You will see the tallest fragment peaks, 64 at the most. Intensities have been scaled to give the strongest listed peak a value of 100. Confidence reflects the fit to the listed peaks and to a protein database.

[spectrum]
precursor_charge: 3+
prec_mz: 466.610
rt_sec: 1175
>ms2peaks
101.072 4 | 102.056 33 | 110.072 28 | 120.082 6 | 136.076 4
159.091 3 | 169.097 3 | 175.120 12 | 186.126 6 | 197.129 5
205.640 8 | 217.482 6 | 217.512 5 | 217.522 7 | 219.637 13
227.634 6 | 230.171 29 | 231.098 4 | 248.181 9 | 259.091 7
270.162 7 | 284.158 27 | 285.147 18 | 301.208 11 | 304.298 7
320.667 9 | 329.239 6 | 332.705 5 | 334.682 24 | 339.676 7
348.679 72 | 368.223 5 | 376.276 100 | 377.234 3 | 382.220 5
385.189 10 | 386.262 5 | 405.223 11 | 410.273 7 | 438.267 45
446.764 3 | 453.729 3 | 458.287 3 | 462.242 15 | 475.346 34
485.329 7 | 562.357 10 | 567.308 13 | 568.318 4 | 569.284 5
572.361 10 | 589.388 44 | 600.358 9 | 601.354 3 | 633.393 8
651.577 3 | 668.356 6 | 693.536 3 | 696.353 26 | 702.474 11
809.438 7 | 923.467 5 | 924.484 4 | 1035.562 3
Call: [+229.1629]-AHEELNVK[+229.1629] (high, 99%)
Modified residues: a TMT 6/10/11-plex tag on the N-terminus and a TMT 6/10/11-plex tag on K8
Explained intensity: 69%
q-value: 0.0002
Protein's organism: Rattus norvegicus
Residues whose order the peaks leave open: none
Peak assignments: 376.28 [y_1], 475.35 [y_2], 589.39 [y_3], 702.47 [y_4], 301.21 [b_1], 438.27 [b_2], 219.64 [b_2++], 567.31 [b_3], 284.16 [b_3++], 696.35 [b_4], 348.68 [b_4++], 809.44 [b_5], 405.22 [b_5++], 462.24 [b_6++], 572.36 [y_3-NH3], 339.68 [b_4-H2O++], 453.73 [b_6-NH3++], 410.27 [a_2], 668.36 [a_4], 231.10 [int EE-CO], 259.09 [int EE], 102.06 [immonium E], 110.07 [immonium H], 230.17 [tag ion]

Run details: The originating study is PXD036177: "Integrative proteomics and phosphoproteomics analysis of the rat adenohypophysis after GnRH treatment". Sample origin: Rattus norvegicus. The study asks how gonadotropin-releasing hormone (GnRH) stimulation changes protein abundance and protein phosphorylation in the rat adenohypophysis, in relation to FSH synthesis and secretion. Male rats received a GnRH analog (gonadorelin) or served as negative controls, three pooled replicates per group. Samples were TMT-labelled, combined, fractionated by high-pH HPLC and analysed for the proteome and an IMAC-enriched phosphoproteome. Peptides were produced with trypsin as the protease. Spectra from Q Exactive HF, fragmentation method HCD.